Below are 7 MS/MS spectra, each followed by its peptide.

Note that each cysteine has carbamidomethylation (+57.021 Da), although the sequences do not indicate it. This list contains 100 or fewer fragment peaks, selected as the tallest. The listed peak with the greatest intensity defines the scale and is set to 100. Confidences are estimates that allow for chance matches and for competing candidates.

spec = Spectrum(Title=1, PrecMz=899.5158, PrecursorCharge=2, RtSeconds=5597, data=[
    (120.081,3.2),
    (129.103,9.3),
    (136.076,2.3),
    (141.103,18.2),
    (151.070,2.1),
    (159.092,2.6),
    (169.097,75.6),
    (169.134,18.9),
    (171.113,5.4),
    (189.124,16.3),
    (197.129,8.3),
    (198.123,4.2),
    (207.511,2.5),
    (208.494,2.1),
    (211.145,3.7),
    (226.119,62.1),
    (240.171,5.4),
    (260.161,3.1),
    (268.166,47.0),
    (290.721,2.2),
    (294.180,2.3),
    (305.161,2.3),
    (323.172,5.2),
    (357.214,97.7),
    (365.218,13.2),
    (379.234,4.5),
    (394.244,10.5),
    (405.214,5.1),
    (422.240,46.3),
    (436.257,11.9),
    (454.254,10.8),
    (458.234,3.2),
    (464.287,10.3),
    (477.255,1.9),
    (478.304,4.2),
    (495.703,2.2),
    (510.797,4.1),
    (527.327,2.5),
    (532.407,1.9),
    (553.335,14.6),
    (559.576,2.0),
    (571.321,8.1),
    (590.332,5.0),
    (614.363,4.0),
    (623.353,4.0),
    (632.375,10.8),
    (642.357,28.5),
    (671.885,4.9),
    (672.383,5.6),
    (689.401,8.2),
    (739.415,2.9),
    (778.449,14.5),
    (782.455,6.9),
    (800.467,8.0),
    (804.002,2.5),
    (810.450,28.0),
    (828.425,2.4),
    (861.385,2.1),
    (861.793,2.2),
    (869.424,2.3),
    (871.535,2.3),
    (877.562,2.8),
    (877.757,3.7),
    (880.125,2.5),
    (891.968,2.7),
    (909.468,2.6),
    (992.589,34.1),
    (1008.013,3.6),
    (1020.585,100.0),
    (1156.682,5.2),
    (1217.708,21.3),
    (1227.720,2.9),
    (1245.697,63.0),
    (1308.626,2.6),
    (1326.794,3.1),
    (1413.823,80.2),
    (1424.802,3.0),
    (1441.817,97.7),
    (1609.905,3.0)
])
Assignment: DVRSLAPAPLPQPVPAVA, confident, 99%
PTMs: none
Chemical formula: C82H136N22O23
Intensity explained: 90%
Interpreted peaks:
- b10, 1020.59
- b14, 1441.82
- y4, 357.21
- a14, 1413.82
- int AP, 169.10
- b12, 1245.70
- int PQ, 226.12
- int VPA, 268.17
- int PQPV, 422.24
- a10, 992.59
- b6, 642.36
- b8, 810.45
- a12, 1217.71
- int PV-CO, 169.13
- int AP-CO, 141.10
- y2, 189.12
- y6, 553.34
- y8, 778.45
- int PVPA, 365.22
- int PLPQ, 436.26
- b9²⁺, 454.25
- int PLPQPV, 632.38
- int PVPAV, 464.29
- int PV, 197.13
- b5, 571.32
- a8, 782.46
- b13²⁺ M+1, 672.38
- y2-H2O, 171.11
- int PQP, 323.17
- y12, 1156.68
- int PQPVPA, 590.33
- b13²⁺, 671.89
- int PAPL, 379.23
- int PQ-CO, 198.12
- b10²⁺, 510.80
- b12²⁺, 623.35
- a6, 614.36
- int PL, 211.15
- b4, 458.23
- y3, 260.16
- b14-NH3, 1424.80
- b16, 1609.91
- y13, 1227.72
- b7, 739.42
- int PVP, 294.18

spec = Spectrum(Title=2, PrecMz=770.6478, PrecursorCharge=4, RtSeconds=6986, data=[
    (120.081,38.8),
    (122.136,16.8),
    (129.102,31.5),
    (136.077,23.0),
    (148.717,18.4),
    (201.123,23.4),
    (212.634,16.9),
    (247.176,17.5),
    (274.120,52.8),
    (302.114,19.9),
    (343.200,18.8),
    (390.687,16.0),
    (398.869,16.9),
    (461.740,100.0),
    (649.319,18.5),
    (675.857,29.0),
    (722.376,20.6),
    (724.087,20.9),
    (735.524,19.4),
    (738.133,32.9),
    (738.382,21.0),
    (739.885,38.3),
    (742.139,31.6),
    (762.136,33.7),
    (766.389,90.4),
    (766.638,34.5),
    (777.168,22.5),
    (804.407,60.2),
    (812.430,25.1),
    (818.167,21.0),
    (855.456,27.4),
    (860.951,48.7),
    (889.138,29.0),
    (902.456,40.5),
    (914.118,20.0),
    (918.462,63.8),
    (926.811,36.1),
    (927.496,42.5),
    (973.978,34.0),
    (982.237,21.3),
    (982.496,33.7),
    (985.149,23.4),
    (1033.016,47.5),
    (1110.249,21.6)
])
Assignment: DWNTRTKITQDLEQVITDGLRRYEE, probable, 90%
PTMs: none
Chemical formula: C132H211N39O46
Intensity explained: 52%
From protein: La-related protein 1-like (LOC113508673, A0A7E5X2W4)
Interpreted peaks:
- y7²⁺, 461.74
- p-NH3⁴⁺, 766.39
- y15²⁺, 918.46
- y13²⁺, 804.41
- a2, 274.12
- y14²⁺, 860.95
- y17²⁺, 1033.02
- b7, 902.46
- y12²⁺, 739.89
- p-NH3⁴⁺ M+1, 766.64
- y16-NH3²⁺, 973.98
- y16²⁺, 982.50
- y11²⁺, 675.86
- imm Y, 136.08
- b2, 302.11
- int ITQ, 343.20

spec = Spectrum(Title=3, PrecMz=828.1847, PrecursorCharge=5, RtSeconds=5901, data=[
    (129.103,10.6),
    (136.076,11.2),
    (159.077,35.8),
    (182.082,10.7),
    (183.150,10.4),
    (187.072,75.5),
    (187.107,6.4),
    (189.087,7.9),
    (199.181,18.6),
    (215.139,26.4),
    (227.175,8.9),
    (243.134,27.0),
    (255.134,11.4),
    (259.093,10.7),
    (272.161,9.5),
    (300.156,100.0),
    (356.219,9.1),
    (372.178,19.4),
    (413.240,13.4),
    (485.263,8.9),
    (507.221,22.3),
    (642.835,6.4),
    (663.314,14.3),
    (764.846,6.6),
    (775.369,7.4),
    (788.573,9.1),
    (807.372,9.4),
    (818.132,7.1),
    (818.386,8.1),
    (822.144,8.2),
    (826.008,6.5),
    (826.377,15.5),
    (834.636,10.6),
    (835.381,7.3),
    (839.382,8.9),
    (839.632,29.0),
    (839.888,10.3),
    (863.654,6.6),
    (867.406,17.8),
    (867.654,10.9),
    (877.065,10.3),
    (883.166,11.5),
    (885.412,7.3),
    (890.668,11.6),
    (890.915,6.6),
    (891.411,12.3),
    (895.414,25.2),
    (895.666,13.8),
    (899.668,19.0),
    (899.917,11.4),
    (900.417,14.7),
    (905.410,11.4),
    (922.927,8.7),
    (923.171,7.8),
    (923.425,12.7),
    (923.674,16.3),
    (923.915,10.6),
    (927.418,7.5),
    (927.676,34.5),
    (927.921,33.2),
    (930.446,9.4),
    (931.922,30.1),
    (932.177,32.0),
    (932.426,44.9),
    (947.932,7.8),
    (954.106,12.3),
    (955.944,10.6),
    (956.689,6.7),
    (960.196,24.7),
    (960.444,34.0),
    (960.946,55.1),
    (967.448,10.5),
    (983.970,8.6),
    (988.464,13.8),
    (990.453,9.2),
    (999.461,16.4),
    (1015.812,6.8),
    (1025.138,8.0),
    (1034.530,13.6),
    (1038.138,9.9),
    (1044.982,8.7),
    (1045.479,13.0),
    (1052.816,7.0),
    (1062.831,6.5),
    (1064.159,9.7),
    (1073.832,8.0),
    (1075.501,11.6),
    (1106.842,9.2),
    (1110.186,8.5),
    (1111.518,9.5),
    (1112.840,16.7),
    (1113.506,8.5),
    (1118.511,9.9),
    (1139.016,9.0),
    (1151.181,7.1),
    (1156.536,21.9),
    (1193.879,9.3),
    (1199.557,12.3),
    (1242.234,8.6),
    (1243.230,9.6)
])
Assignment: DALLEELELDHRANGWDANDMFRKNEEVYGVHSTY, probable, 90%
PTMs: none
Chemical formula: C180H266N50O61S
Intensity explained: 28%
From protein: Ataxin-2-like protein (LOC113495904, A0A7E5VQT9)
Interpreted peaks:
- b3, 300.16
- b2, 187.07
- a2, 159.08
- y4, 507.22
- int LEE, 372.18
- y25³⁺, 999.46
- y7, 826.38
- y6, 663.31
- b4, 413.24
- y17²⁺ M+1, 1045.48
- y27³⁺, 1075.50
- imm Y, 136.08
- y1, 182.08
- y28³⁺, 1118.51
- a3, 272.16
- y15²⁺, 930.45
- int LLE, 356.22
- int LLEE, 485.26
- y17²⁺, 1044.98
- y31³⁺, 1242.23

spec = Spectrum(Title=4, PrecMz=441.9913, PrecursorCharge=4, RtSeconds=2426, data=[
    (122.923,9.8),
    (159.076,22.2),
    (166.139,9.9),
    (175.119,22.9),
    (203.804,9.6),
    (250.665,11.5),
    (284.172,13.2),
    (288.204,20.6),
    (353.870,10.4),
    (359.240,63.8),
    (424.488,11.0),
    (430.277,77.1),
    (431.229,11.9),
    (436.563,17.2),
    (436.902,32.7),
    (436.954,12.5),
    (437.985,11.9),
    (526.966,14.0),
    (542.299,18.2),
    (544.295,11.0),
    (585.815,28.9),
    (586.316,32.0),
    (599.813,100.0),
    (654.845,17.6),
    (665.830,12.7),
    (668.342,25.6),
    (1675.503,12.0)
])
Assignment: DALERERLSQHAALR, probable, 90%
PTMs: none
Chemical formula: C73H125N27O24
Intensity explained: 56%
From protein: non-specific serine/threonine protein kinase (LOC113508742, A0A7E5X328)
Interpreted peaks:
- b10²⁺, 599.81
- y4, 430.28
- y3, 359.24
- b11²⁺, 668.34
- y1, 175.12
- a2, 159.08
- y2, 288.20
- y13³⁺, 526.97
- y5²⁺, 284.17

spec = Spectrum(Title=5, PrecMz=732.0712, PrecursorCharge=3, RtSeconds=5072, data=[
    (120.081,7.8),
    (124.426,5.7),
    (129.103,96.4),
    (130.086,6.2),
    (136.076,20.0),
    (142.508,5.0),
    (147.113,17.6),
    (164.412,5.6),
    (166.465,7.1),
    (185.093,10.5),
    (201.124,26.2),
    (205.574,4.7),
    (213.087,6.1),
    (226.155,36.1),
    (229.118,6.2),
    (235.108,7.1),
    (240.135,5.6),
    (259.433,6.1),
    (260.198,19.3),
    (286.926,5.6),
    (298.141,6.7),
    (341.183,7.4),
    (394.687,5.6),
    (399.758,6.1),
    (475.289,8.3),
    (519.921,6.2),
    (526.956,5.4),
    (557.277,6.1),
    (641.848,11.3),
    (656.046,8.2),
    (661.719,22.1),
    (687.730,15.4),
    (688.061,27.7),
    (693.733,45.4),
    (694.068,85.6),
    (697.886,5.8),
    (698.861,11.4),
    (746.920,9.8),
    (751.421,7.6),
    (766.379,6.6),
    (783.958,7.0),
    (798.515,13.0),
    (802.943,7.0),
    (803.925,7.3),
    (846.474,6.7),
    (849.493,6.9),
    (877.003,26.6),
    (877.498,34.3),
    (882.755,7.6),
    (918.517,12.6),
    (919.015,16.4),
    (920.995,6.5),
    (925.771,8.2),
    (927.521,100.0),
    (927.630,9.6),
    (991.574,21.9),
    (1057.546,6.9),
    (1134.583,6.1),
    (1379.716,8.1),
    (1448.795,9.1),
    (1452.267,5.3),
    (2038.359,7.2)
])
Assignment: DPKTGEILRGEEAPLLSQLK, probable, 90%
PTMs: none
Chemical formula: C96H164N26O32
Intensity explained: 60%
From protein: ATP-dependent helicase brm (LOC113492515, A0A7E5VBY5)
Interpreted peaks:
- y17²⁺, 927.52
- y1-H2O, 129.10
- y19³⁺ M+1, 694.07
- y19³⁺, 693.73
- y16²⁺ M+1, 877.50
- y16²⁺, 877.00
- y18²⁺, 991.57
- y2, 260.20
- y1, 147.11
- y17-NH3²⁺, 919.02
- y7, 798.52
- y17-H2O²⁺, 918.52
- b13²⁺, 698.86
- a2, 185.09
- y4, 475.29
- b3, 341.18
- b15²⁺, 803.93
- y14²⁺, 783.96
- int EAP, 298.14
- y1-NH3, 130.09
- b2, 213.09
- y7²⁺, 399.76

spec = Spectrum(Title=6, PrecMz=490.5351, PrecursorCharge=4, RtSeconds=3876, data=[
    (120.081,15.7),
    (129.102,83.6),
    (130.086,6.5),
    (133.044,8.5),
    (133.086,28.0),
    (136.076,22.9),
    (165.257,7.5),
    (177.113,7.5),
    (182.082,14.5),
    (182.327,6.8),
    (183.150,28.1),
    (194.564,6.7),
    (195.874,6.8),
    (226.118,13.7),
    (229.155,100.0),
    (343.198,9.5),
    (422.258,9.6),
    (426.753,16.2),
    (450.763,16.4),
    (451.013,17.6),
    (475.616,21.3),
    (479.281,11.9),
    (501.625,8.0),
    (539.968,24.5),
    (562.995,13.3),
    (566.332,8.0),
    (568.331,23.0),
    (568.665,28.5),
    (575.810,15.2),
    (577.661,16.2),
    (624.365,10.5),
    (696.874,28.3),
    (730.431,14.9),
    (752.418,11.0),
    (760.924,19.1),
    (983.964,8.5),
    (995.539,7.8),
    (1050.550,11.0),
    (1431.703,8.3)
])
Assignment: DKVKWAREHLEKPIPI, probable, 90%
PTMs: none
Chemical formula: C91H147N25O23
Intensity explained: 33%
From protein: 60S ribosomal protein L3 (LOC113506956, A0A7E5WYP5)
Interpreted peaks:
- y2, 229.16
- b11²⁺, 696.87
- b13³⁺, 539.97
- b12²⁺, 760.92
- b14³⁺, 577.66
- b9²⁺, 575.81
- b2-H2O, 226.12
- b3, 343.20
- b8-H2O, 995.54

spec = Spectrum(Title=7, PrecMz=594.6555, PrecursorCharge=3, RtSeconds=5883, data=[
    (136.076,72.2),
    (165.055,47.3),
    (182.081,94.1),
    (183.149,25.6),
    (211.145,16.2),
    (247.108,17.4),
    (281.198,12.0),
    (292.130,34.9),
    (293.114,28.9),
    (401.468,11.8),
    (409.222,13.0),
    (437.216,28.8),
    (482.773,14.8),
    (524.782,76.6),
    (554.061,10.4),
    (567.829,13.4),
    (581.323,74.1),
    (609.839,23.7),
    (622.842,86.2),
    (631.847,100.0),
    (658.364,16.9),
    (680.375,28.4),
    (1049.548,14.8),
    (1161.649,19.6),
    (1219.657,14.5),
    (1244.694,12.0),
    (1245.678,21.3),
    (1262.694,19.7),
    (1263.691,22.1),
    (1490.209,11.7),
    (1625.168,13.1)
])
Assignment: DALHVLRNELTPLQY, probable, 90%
PTMs: none
Chemical formula: C80H128N22O24
Intensity explained: 74%
From protein: WD repeat-containing protein 26 (LOC113497806, A0A7E5VZ16)
Interpreted peaks:
- b11²⁺, 631.85
- y1, 182.08
- b11-H2O²⁺, 622.84
- b9²⁺, 524.78
- b10²⁺, 581.32
- imm Y, 136.08
- y2-H2O, 292.13
- y2-NH3, 293.11
- b4, 437.22
- b12²⁺, 680.38
- int PL-CO, 183.15
- b11 M+1, 1263.69
- b11, 1262.69
- b10, 1161.65
- int PL, 211.15
- a4, 409.22

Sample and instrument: Material from Trichoplusia ni was analysed. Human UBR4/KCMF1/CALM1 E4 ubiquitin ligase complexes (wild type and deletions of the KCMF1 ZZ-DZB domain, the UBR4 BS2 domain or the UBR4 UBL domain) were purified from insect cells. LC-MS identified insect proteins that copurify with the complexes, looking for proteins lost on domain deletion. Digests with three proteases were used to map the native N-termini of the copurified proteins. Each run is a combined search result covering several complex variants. The sample was digested using Asp-N. Fragmentation was carried out by HCD, with Orbitrap Exploris 480 as the instrument.